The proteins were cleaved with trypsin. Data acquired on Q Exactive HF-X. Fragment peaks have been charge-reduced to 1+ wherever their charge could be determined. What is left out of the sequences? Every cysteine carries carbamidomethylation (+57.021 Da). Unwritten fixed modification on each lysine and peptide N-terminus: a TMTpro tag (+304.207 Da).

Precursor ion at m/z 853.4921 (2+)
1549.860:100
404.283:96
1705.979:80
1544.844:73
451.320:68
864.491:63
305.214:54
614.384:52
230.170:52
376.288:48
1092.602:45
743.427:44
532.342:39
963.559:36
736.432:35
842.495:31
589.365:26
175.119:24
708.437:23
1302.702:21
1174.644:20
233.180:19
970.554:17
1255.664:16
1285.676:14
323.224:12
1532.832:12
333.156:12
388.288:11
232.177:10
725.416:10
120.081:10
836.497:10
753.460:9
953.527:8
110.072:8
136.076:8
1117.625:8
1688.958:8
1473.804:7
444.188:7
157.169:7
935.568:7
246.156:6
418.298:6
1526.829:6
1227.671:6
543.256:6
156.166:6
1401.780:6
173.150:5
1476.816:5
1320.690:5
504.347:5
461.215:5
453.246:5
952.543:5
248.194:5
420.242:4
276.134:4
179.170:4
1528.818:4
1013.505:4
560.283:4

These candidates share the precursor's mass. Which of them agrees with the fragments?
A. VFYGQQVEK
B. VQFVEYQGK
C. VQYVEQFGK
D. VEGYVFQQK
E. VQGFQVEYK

E: VQGFQVEYK.

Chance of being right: 0.99
Peak assignments: 120.081 immonium F; 136.076 immonium Y; 276.134 FQ internal; 305.214 whole tag; 333.156 QGF internal; 376.288 a1; 404.283 b1; 451.320 y1; 461.215 QGFQ internal; 504.347 a2; 532.342 b2; 589.365 b3; 614.384 y2; 708.437 a4; 725.416 y3-H2O; 736.432 b4; 743.427 y3; 836.497 a5; 842.495 y4; 864.491 b5; 935.568 a6; 952.543 y5-H2O; 953.527 y5-NH3; 963.559 b6; 970.554 y5; 1092.602 b7; 1117.625 y6; 1174.644 y7; 1227.671 a8; 1255.664 b8; 1285.676 y8-NH3; 1302.702 y8; 1705.979 precursor